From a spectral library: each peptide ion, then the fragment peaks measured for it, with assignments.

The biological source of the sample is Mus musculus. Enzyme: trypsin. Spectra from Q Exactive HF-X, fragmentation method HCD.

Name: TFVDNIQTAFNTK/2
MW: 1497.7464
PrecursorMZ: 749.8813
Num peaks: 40
110.072 30
120.081 55 F immonium
129.102 94 y1-H2O
136.076 27
147.113 28 y1
159.092 62
201.124 13
221.129 100 a2
227.102 10
249.124 61 b2
254.150 10
317.220 5
329.145 9 int. VDN
337.186 5
342.130 7
355.198 7
362.208 12 y3
426.237 10
432.257 8
509.272 15 y4
539.324 6
580.308 10 y5
586.334 6
648.329 9
653.407 8
681.358 19 y6
719.369 13
791.402 7 y7-H2O
792.388 12 y7-NH3
809.414 19 y7
814.919 6
815.422 7
854.466 7
895.525 7
922.503 8 y8
966.043 6
994.470 6
1036.538 7 y9
1151.566 14 y10
1250.635 11 y11
Estimated probability: 0.99

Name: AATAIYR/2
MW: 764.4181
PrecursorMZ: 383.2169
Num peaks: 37
70.066 27
72.081 16
74.061 25 T immonium
84.045 11
84.081 39
86.097 100 L/I immonium
110.072 99
115.087 21 a2
129.102 33
130.086 29
148.097 29
175.119 21 y1
204.135 9
207.113 10
223.156 22
251.150 16
291.127 7
291.167 10
365.161 19
372.693 9
404.248 7
408.746 4
425.253 3
451.267 11 y3
473.267 5
494.236 10
516.787 10
519.234 4
522.305 11 y4
541.314 5
579.323 5
580.266 11
607.319 10
623.351 11 y5
633.350 5
694.384 2 y6
751.386 1
Estimated probability: 0.99